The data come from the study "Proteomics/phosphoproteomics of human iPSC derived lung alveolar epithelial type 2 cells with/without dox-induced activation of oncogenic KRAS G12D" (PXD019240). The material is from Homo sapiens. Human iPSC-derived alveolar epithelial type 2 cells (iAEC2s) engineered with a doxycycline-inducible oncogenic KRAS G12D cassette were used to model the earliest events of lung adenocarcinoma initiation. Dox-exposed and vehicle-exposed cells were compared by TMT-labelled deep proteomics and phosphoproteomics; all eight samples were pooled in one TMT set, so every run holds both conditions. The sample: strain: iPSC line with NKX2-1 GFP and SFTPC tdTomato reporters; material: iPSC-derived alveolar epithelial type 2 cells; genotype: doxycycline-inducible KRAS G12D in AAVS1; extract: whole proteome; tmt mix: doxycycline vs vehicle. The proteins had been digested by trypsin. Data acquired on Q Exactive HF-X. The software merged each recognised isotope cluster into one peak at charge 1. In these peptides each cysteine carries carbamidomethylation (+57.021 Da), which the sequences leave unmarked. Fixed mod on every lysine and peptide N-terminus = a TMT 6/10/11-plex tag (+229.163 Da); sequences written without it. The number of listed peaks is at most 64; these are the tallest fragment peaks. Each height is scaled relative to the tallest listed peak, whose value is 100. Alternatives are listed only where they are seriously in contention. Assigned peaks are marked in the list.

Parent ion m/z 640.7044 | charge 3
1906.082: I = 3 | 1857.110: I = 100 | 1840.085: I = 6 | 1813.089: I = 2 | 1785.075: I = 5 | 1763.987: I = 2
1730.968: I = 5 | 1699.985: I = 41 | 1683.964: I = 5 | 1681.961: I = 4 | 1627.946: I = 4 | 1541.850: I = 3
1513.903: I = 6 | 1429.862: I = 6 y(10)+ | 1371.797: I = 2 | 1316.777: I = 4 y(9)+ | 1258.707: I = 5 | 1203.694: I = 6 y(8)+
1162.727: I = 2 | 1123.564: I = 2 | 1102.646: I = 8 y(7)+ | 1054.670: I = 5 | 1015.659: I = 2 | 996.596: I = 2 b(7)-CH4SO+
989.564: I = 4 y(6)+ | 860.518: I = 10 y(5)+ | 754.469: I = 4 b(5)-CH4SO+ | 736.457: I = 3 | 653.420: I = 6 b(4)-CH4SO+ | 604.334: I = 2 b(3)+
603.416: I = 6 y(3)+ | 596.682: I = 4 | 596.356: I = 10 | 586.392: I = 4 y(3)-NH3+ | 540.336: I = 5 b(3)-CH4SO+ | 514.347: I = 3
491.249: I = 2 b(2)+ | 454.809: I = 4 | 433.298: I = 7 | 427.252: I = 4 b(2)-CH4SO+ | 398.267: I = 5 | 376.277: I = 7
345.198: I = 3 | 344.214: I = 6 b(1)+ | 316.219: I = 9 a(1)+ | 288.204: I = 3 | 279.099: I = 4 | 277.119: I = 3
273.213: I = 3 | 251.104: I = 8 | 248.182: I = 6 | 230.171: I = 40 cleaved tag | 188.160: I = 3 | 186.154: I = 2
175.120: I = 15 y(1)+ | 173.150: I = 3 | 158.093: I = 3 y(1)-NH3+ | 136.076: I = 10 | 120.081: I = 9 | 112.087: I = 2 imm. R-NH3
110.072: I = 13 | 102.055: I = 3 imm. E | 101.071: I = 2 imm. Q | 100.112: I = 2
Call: NM(ox)LLTLEQEAKR, 0.99
Molecular formula: C77[13C]8H148N20[15N]2O25S
Calculated mass: 1919.0916 Da
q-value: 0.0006
Source protein: Large ribosomal subunit protein uL29m (MRPL47, Q9HD33)
Location: 110-121
Taxon: Homo sapiens